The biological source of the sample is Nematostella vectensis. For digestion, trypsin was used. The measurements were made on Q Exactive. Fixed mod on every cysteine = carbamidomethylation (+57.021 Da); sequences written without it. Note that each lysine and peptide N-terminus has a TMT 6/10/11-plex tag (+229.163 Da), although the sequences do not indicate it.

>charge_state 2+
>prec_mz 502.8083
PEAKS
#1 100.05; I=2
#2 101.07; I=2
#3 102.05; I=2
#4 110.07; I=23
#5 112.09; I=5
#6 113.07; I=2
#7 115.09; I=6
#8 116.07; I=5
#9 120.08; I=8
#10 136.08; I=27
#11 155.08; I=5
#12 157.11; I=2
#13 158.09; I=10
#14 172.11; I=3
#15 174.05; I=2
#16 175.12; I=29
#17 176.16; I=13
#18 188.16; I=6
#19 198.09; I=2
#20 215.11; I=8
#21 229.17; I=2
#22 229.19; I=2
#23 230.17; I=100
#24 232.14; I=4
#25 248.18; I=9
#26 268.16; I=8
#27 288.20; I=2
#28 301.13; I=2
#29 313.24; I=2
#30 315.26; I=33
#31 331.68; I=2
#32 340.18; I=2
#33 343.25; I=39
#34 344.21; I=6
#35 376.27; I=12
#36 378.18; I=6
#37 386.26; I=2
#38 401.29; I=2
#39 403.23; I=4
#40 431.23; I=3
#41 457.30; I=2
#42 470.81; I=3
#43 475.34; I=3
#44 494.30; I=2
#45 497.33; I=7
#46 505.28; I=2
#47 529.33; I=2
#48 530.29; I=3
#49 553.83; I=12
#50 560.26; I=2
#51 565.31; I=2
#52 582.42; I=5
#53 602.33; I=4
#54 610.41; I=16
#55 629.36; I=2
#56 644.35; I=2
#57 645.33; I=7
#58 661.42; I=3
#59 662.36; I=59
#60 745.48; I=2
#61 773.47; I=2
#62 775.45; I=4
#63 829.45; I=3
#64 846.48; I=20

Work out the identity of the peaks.
175.12 → y1 +R
232.14 → y2 +G
565.31 → y5 +GLY
662.36 → y6 +P
331.68 → y6++
343.25 → b1 +I
497.33 → b3 +PG
610.41 → b4 +L
773.47 → b5 +Y
157.11 → y1-H2O
158.09 → y1-NH3
215.11 → y2-NH3
378.18 → y3-NH3
645.33 → y6-NH3
315.26 → a1
582.42 → a4
745.48 → a5
155.08 → int(PG)
268.16 → int(PGL)
431.23 → int(PGLY)
112.09 → R-NH3 immonium
136.08 → Y immonium
230.17 → whole tag

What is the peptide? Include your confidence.
1. IPGLYGR (prob. 99%)

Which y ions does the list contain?
y1, y2, y5 and y6.

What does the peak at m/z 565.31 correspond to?
m/z 565.31 is labelled y5, which refers to the last 5 residues (GLYGR), charge 1+.